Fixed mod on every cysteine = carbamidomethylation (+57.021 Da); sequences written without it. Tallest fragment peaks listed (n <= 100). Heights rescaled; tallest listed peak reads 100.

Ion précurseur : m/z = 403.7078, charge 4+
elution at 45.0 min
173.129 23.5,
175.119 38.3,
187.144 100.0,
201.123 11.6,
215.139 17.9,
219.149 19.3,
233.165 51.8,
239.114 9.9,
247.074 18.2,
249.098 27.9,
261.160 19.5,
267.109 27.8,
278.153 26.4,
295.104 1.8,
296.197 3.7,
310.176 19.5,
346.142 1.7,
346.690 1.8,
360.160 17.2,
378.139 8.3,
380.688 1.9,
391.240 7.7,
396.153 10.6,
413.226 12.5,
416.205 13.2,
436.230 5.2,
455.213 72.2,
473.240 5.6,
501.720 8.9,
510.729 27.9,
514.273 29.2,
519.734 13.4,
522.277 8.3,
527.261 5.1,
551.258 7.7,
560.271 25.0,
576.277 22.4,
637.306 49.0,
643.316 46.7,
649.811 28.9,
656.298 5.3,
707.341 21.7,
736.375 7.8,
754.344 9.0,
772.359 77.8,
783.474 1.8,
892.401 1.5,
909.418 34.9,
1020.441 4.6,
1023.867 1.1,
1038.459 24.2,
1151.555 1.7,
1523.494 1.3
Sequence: VTLFLEHEETTHR (firm)
Mods: none; Molecular formula: C71H110N20O23; Matched intensity: 73%; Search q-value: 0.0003; Protein match: Complement C4 (LOC106573398, A0ABM3EVL7); Neutral mass: 1610.802 Da
Fragment ions: internal-TL-CO = 187.144, y6 = 772.359, y7^2+ = 455.213, internal-LF-CO = 233.165, y5 = 643.316, y1 = 175.119, y7 = 909.418, y4 = 514.273, y10^2+ = 649.811, internal-EH-H2O = 249.098, y8-H2O^2+ = 510.729, internal-EH = 267.109, y8 = 1038.459, a2 = 173.129, y9^2+ = 576.277, internal-LF = 261.160, internal-TL = 215.139, y8^2+ = 519.734, y3 = 413.226, b2 = 201.123, internal-EHE = 396.153, internal-TH = 239.114, y6-H2O = 754.344, internal-EHE-H2O = 378.139, internal-FLEH = 527.261, y8-H2O = 1020.441, b3-H2O = 296.197, y9 = 1151.555

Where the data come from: The biological source of the sample is Salmo salar. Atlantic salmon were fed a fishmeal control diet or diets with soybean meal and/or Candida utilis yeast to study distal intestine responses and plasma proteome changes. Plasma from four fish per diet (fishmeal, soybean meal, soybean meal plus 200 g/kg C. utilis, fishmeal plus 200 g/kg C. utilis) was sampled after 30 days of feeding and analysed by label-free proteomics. The sample: material: blood plasma. The digesting enzyme was trypsin. Instrument for these spectra: Q Exactive.